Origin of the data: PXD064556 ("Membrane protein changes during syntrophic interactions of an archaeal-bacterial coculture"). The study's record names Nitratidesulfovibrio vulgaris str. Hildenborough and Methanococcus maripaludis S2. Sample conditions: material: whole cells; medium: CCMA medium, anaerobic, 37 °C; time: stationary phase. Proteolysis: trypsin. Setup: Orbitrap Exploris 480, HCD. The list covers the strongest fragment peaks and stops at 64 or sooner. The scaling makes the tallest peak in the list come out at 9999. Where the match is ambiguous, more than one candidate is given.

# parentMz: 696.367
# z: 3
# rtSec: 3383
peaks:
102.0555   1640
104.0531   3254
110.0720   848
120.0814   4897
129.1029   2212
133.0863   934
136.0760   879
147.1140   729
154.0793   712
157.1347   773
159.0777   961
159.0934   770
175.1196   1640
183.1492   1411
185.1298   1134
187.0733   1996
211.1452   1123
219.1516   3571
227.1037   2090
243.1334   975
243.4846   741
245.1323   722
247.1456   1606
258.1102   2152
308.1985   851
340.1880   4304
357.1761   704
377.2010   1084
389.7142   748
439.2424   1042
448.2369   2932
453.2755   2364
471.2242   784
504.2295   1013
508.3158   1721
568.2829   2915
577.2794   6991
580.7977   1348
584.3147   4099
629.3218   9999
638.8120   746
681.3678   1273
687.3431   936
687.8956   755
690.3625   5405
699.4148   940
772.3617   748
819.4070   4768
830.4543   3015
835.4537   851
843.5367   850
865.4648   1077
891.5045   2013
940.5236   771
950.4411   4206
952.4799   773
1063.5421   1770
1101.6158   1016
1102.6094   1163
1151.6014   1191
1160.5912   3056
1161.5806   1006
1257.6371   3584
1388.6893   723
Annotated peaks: 175.1196 is y1, 377.2010 is y3, 448.2369 is y4, 577.2794 is y5, 690.3625 is y6, 819.4070 is y7, 950.4411 is y8, 1063.5421 is y9, 1160.5912 is y10, 580.7977 is y10++, 1257.6371 is y11, 629.3218 is y11++, 1388.6893 is y12, 247.1456 is b2, 699.4148 is b6, 830.4543 is b7, 219.1516 is a2, 183.1492 is internal PL-CO, 211.1452 is internal PL, 227.1037 is internal PE, 243.1334 is internal EL, 245.1323 is internal LM, 308.1985 is internal PPL, 340.1880 is internal PEL, 439.2424 is internal LMPP, 453.2755 is internal PELL, 568.2829 is internal PPLME, 584.3147 is internal PELLM, 681.3678 is internal PELLMP, 102.0555 is E immonium, 104.0531 is M immonium, 120.0814 is F immonium
Shortlist:
1. FVPELLMPPLMEIEAAMR, probability 99%
Mods: none | Elemental formula: C95H155N21O25S3 | Theoretical neutral mass: 2086.0665 Da | Matched intensity: 73% | Protein's organism: Nitratidesulfovibrio vulgaris